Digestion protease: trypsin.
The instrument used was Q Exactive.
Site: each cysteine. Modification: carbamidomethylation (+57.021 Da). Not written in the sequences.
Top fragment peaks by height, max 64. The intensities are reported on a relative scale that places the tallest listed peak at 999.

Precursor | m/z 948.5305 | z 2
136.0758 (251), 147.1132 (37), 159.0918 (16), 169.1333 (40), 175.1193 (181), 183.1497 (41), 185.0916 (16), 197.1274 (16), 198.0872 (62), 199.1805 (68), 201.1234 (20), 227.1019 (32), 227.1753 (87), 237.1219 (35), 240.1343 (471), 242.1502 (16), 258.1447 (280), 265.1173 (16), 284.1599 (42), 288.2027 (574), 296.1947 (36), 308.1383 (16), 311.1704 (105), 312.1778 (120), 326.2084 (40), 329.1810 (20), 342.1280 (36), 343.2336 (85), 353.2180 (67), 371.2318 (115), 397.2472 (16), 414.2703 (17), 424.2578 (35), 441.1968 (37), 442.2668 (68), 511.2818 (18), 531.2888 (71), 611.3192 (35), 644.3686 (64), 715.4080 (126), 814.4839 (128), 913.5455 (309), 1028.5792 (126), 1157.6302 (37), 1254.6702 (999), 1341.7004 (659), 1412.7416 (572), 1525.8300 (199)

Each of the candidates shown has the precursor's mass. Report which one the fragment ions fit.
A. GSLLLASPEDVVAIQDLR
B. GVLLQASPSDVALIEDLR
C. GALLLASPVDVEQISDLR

Option: A; peptide: GSLLLASPEDVVAIQDLR. Ion types: b and y; matched: 15 for A, 2 for B and 3 for C.

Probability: 90%
Matched peaks: y1 at 175.1193, y2 at 288.2027, y4 at 531.2888, y5 at 644.3686, y6 at 715.4080, y7 at 814.4839, y8 at 913.5455, y9 at 1028.5792, y10 at 1157.6302, y11 at 1254.6702, y12 at 1341.7004, y13 at 1412.7416, y14 at 1525.8300, b3 at 258.1447, b4 at 371.2318, b3-H2O at 240.1343, b4-H2O at 353.2180, a4 at 343.2336, int(SP) at 185.0916, int(LL-CO) at 199.1805, int(SL) at 201.1234, int(PE) at 227.1019, int(LL) at 227.1753, int(IQ) at 242.1502, int(PED) at 342.1280, int(PEDV) at 441.1968